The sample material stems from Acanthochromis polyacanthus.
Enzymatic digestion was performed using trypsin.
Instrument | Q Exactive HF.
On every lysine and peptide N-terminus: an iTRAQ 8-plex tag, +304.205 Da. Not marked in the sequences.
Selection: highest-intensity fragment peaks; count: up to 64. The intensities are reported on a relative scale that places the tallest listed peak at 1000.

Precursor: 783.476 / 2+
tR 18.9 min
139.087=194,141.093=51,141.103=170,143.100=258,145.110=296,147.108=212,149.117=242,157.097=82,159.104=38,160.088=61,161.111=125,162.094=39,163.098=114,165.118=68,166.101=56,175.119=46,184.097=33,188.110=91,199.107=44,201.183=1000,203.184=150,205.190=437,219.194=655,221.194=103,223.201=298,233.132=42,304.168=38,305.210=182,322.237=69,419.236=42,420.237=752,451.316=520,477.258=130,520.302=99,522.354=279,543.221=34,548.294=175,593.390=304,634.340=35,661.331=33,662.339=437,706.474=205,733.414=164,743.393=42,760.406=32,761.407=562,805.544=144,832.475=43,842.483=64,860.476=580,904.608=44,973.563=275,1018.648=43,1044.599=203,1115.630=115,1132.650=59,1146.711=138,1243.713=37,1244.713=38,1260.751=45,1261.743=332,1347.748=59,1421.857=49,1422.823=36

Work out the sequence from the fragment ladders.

Precursor m/z 783.476, charge 2+, neutral mass 1564.937 Da.

y series, reading in from the C-terminus, initial value water plus a proton (19.018):
y1 451.316: +432.298 = K(+304.21)
y2 522.354: +71.038 = A
y3 593.390: +71.036 = A
y4 706.474: +113.084 = L/I
y5 805.544: +99.070 = V
y6 904.608: +99.064 = V
y7 1018.648: +114.040 = N
y 1146.711: +128.063 = a gap, perhaps Q, or A + G
Taking the last y ion from MH+ leaves 419.23 = D with the terminal +304.21

b series, N-terminal residue first, counted from a proton (1.007):
b1 420.237: +419.230 = D with the terminal +304.21
b2 477.258: +57.021 = G
b3 548.294: +71.036 = A
b4 662.339: +114.045 = N
b5 761.407: +99.068 = V
b6 860.476: +99.069 = V
b7 973.563: +113.087 = L/I
b8 1044.599: +71.036 = A
b9 1115.630: +71.031 = A
From the last b ion to the whole peptide (MH+ - H2O): 432.30 = K(+304.21)

Result: DGANVVIAAK, 1564.940 Da (calculated). Note that the steps do not separate L from I.

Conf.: high
Ion assignments: cleaved tag at 305.210, b1 at 420.237, y1 at 451.316, b2 at 477.258, a3 at 520.302, y2 at 522.354, b3 at 548.294, y3 at 593.390, a4 at 634.340, b4 at 662.339, y4 at 706.474, a5 at 733.414, b5-H2O at 743.393, b5 at 761.407, y5 at 805.544, a6 at 832.475, b6 at 860.476, y6 at 904.608, b7 at 973.563, y7 at 1018.648, b8 at 1044.599, b9 at 1115.630, y9 at 1146.711